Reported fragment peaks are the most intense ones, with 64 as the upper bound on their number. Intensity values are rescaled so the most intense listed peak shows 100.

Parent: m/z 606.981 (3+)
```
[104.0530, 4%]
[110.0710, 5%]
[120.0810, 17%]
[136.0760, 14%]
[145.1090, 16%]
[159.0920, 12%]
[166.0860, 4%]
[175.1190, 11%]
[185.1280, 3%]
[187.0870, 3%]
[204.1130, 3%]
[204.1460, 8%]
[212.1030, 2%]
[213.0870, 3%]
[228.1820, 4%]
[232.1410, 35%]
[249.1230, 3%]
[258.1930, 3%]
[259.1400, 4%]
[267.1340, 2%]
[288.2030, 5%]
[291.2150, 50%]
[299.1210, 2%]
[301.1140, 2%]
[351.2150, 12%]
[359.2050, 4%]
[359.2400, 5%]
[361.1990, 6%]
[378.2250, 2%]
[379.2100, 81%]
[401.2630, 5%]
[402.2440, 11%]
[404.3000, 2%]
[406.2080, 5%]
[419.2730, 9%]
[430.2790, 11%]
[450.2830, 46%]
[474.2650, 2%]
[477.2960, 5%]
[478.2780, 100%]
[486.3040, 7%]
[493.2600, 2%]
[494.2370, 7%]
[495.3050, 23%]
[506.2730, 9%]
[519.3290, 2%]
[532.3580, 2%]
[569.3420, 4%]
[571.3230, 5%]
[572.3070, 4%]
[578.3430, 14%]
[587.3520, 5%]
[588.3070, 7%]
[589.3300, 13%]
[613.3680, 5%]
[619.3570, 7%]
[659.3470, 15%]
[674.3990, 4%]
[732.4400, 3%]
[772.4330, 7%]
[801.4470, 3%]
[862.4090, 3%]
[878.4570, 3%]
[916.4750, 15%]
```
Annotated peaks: 104.0530 imm M, 145.1090 whole tag, 175.1190 y1, 258.1930 b1, 359.2400 y3, 474.2650 y4, 486.3040 b3, 569.3420 b4-H2O, 587.3520 b4, 588.3070 y5, 659.3470 y6, 772.4330 y7, 801.4470 b6, 916.4750 b7
Rank 1: (+144.10)-LLDTVDDMLANDIAR
Confidence: good, 90%
PTMs: an iTRAQ 4-plex tag on the N-terminus
Formula: C74[13C]3H131N20[15N]O27S
Matched intensity: 15%
Cleavages seen: 11 of 14
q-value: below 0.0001
From protein: EH domain-containing protein 1 (Ehd1, Q9WVK4)
Protein positions: 378-392
Species: Mus musculus
Precursor neutral mass: 1817.921 Da

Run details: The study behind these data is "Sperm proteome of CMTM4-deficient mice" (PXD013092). The sample originates from Mus musculus. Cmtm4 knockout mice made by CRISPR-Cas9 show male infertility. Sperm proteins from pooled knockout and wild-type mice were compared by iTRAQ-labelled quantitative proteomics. Conditions of this sample: material: sperm; itraq mix: Cmtm4 knockout and wild type. Enzymatic digestion was performed using trypsin. Mass spectrometer: Q Exactive.